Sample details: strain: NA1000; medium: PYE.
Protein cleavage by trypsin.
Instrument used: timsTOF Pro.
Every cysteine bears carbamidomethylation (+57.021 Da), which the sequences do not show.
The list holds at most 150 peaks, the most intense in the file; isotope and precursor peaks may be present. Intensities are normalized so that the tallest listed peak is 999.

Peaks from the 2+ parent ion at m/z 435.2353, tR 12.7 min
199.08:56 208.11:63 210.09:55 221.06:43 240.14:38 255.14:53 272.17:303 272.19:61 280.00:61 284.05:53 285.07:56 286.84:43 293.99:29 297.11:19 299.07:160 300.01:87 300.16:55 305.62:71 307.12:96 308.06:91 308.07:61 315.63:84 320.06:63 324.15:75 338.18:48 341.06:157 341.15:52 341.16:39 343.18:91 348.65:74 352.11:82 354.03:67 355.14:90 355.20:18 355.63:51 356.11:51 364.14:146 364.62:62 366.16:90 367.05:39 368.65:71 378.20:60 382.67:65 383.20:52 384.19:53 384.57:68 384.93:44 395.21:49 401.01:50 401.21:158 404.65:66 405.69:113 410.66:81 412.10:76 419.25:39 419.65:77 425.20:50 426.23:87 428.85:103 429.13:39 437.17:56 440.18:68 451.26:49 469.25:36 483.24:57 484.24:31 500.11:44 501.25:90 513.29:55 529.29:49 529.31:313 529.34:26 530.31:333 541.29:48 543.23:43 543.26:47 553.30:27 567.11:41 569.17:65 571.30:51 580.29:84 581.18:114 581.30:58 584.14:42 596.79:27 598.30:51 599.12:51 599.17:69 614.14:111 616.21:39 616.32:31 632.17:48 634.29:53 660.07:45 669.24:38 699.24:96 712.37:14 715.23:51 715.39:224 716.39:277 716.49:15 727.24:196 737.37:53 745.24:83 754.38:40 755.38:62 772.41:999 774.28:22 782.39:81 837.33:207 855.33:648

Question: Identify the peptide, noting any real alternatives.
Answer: {"PGWKEPR": 0.98}

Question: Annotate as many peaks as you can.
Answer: 255.14 [y2-NH3]; 272.17 [y2]; 341.16 [b3]; 378.20 [y6-NH3(2+)]; 383.20 [y3-H2O]; 384.19 [y3-NH3]; 401.21 [y3]; 426.23 [precursor-H2O(2+)]; 469.25 [b4]; 529.31 [y4]; 580.29 [b5-H2O]; 581.30 [b5-H2O iso1]; 598.30 [b5]; 715.39 [y5]; 754.38 [y6-H2O]; 755.38 [y6-NH3]; 772.41 [y6]

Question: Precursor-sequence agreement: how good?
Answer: m/z calculated: 435.2350. Resulting error: +0.6 ppm.

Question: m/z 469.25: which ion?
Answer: The peak at m/z 469.25 is the ion b4, which here means the first 4 residues (PGWK), charge 1+.

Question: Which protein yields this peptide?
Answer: YceI/cytochrome b561 periplasmic protein (CCNA_03502, A0A0H3CF39), residues 190 to 196.